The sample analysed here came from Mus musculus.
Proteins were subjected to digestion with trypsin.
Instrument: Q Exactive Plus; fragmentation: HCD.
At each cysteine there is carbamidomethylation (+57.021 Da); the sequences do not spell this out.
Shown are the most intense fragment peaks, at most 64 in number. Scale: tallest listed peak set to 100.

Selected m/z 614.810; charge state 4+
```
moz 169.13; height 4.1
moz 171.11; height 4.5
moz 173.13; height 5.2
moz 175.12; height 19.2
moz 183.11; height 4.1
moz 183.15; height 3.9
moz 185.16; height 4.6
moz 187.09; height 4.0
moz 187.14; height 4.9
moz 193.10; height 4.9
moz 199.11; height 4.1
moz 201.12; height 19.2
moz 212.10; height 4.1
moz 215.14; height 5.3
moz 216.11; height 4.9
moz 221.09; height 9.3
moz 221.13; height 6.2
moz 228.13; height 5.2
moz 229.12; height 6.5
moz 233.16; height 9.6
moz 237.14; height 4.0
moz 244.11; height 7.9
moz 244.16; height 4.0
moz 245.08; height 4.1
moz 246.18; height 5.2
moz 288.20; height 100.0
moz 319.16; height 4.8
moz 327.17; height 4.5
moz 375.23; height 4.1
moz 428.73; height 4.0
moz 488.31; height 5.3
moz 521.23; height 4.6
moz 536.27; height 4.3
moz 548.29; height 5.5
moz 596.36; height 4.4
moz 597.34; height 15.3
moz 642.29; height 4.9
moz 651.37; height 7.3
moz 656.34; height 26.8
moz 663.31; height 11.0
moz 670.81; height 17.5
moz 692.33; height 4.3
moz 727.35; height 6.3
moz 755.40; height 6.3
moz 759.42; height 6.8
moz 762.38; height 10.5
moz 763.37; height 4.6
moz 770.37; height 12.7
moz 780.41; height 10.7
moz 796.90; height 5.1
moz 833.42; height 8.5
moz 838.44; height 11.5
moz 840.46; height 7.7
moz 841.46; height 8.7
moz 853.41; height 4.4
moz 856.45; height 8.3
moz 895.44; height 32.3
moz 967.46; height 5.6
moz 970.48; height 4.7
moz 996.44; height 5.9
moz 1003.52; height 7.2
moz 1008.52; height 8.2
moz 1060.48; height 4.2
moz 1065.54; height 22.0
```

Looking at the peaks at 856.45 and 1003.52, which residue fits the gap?
Spacing 147.07 -> phenylalanine (F), residue mass 147.07.

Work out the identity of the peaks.
y3 (319.16) | y7 (762.38) | y8 (833.42) | y9 (970.48) | y10++ (536.27) | y13++ (670.81) | y14++ (727.35) | b6 (656.34) | b7 (755.40) | b8 (856.45) | b8++ (428.73) | b9 (1003.52) | b8-H2O (838.44)

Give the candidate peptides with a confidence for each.
RLAAEDVTFIGPDTHAIQAMGDK [99%]

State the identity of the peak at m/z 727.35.
Peak m/z 727.35 -> y14++: the last 14 residues (IGPDTHAIQAMGDK), charge 2+.

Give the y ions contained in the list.
y3, y7, y8, y9, y10, y13 and y14.

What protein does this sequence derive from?
Propionyl-CoA carboxylase alpha chain, mitochondrial (Pcca, Q91ZA3), residues 151 to 173.

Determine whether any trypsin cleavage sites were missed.
The sequence shows 1: after R1.